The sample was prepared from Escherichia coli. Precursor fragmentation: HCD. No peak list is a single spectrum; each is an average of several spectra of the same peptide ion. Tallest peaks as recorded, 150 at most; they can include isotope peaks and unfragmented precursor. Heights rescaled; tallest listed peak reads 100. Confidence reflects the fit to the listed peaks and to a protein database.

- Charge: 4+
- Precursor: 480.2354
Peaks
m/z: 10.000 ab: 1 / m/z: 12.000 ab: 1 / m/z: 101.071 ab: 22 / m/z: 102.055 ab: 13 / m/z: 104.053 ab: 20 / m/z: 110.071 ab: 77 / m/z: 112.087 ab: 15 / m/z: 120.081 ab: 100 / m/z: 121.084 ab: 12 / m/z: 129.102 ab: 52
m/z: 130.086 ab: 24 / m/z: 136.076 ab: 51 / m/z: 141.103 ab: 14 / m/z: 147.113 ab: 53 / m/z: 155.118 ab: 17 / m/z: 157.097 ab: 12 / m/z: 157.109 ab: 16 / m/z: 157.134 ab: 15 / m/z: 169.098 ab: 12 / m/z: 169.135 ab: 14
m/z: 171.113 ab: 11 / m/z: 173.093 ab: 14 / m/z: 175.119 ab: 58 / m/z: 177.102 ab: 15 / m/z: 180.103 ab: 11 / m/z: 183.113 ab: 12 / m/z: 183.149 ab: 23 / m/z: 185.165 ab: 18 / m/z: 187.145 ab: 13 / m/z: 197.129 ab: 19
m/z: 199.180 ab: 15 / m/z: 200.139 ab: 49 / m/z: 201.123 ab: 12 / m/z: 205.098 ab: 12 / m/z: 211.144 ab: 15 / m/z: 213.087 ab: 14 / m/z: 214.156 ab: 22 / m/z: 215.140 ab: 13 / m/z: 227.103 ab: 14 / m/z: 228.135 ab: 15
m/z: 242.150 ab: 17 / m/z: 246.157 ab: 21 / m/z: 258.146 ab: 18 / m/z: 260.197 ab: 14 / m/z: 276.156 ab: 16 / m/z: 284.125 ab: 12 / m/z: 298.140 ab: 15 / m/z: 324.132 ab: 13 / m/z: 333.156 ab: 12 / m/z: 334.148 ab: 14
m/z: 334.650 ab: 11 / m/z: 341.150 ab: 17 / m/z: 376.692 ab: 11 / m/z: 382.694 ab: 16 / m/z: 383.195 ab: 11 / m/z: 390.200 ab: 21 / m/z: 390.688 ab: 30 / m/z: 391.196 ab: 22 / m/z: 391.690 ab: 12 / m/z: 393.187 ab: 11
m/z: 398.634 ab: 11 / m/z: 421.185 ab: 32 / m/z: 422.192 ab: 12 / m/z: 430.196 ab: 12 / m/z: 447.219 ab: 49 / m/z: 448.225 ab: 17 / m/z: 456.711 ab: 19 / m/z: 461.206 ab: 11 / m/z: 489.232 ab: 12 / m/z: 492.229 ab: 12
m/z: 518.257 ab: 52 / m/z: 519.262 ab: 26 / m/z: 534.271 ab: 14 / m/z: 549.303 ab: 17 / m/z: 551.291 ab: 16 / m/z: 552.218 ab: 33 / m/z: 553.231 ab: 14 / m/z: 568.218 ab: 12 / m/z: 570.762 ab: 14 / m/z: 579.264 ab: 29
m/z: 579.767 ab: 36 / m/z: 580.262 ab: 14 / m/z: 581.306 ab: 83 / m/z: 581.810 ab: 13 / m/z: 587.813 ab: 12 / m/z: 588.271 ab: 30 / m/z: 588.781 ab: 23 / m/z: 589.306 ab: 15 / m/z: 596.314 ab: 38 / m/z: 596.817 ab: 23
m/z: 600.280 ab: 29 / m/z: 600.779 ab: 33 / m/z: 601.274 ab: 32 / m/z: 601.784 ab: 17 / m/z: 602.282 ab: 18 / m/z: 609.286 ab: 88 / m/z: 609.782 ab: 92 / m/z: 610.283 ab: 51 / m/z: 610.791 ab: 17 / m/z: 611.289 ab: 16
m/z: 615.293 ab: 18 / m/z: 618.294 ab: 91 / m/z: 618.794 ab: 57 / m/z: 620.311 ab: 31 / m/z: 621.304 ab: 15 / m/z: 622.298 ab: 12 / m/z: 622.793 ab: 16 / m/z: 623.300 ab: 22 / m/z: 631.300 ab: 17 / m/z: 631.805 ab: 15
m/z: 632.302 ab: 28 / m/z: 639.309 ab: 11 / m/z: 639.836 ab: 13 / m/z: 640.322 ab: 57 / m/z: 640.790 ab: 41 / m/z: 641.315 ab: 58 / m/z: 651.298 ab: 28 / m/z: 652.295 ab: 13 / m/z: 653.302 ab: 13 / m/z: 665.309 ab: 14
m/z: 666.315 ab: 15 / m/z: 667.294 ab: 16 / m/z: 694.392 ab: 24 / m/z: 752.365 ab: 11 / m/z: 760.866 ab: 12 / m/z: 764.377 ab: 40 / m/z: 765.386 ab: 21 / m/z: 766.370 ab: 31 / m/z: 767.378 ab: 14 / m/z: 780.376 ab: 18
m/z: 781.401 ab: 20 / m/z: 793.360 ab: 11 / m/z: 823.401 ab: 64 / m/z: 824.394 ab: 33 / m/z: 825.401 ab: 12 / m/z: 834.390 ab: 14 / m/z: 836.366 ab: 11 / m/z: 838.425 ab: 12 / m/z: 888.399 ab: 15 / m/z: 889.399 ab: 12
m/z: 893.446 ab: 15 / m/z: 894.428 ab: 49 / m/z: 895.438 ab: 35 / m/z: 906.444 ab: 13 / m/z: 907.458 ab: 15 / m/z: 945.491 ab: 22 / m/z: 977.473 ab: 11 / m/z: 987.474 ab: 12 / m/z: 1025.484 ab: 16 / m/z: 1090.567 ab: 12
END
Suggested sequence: IPADHMVLM(+15.99)AGFTAGNEK, 65%; else IPADHM(+15.99)VLMAGFTAGNEK, 30%
Protein's organism: Escherichia coli
Peak assignments (first sequence):
immonium F 120.081
immonium H 110.071
y8 823.401
b12-H2O(2+) 641.315
y1 147.113
y5 518.257
y1-H2O 129.102
y4 447.219
y9 894.428
b7 764.377
y9 iso1 895.438
int. PADHM 552.218
y8 iso1 824.394
int. PADH 421.185
y7 766.370
int. PADHMV 651.298
y5 iso1 519.262
y1-NH3 130.086
a2 183.149
b7 iso1 765.386
y3 390.200
immonium M 104.053
y2-H2O 258.146
y4 iso1 448.225
b7(2+) 382.694
y2 276.156
b2 211.144
b6 665.309
y7 iso1 767.378
b5 534.271
immonium E 102.055
int. PADHMV iso1 652.295
int. ADH 324.132
y8 iso2 825.401
y4-NH3 430.196
y11-CH4SO 1090.567
immonium F iso1 121.084
int. PADH iso1 422.192
int. PAD 284.125
b6(2+) 333.156
y14-H2O(2+) 752.365
y10-CH4SO 977.473
b7(2+) iso1 383.195